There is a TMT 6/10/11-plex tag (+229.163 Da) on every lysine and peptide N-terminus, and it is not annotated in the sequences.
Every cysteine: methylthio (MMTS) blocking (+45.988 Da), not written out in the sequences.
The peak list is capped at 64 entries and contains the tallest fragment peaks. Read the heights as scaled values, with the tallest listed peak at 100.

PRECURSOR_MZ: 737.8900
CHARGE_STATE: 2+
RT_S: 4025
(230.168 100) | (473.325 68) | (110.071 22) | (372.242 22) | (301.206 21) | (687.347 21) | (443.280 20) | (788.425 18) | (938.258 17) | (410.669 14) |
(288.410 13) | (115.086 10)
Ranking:
1. AAAEDGEEPK - 99%
Mods: only the fixed ones | Chemical formula: C57[13C]8H105N13[15N]2O23 | Monoisotopic mass: 1473.7717 Da | Matched intensity: 78% | Protein match: DNA repair nuclease/redox regulator APEX1 (Apex1, P43138)
Fragment ions: tag ion at 230.168, b1 at 301.206, b2 at 372.242, b3 at 443.280, y2 at 473.325, b5 at 687.347, y5 at 788.425

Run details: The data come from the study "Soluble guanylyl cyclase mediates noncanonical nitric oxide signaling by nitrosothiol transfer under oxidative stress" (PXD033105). Organisms in this study: Mus musculus and Rattus norvegicus. The digesting enzyme was trypsin. The mass spectrometer was Q Exactive HF.